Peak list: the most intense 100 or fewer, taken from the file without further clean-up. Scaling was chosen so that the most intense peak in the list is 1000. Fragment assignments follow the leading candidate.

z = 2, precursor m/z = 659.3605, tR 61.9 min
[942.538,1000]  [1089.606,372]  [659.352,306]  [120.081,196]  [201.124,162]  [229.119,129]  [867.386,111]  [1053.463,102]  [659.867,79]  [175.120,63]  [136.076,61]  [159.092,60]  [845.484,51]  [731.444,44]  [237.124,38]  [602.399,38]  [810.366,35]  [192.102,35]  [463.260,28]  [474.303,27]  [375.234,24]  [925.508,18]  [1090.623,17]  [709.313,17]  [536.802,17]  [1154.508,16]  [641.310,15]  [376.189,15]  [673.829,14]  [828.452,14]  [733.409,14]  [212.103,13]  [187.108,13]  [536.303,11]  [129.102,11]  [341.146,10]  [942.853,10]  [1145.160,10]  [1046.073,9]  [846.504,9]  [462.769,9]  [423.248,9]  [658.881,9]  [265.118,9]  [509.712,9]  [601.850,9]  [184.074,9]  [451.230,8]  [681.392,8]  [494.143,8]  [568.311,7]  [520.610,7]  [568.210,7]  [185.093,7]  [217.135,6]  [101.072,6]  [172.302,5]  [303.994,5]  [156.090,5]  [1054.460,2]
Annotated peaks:
175.120: y1
375.234: y3
474.303: y4
602.399: y5
731.444: y6
845.484: y7
423.248: y7^2
942.538: y8
1089.606: y9
601.850: y10^2
229.119: b2
376.189: b3
828.452: y7-NH3
925.508: y8-NH3
462.769: y8-H2O^2
463.260: y8-NH3^2
536.303: y9-H2O^2
201.124: a2
212.103: internal-PN
341.146: internal-PNE
568.311: internal-PNEKV
681.392: internal-PNEKVL
120.081: F immonium
Peptide candidates:
1. DIFPNEKVLSR, probability 0.99
Calculated monoisotopic mass: 1316.7089 Da
Share of listed intensity explained: 67%
Bond coverage: 9 of 10
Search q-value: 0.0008
Protein match: DNA excision repair protein ERCC-6-like (ERCC6L, Q2NKX8)
Protein positions: 49-59
Likely co-fragmented peptide: YTWGTEEFER/2 at m/z 659.29, with b2 265.118, y3 451.230, y5 709.313, y6 810.366, y7 867.386, y8 1053.463, y9 1154.508

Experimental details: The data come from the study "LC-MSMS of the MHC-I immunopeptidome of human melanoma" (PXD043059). Sample origin: Homo sapiens. Experimental condition: extract: MHC class I immunoprecipitated peptides. No protease was used to prepare these peptides. These spectra were measured on orbitrap.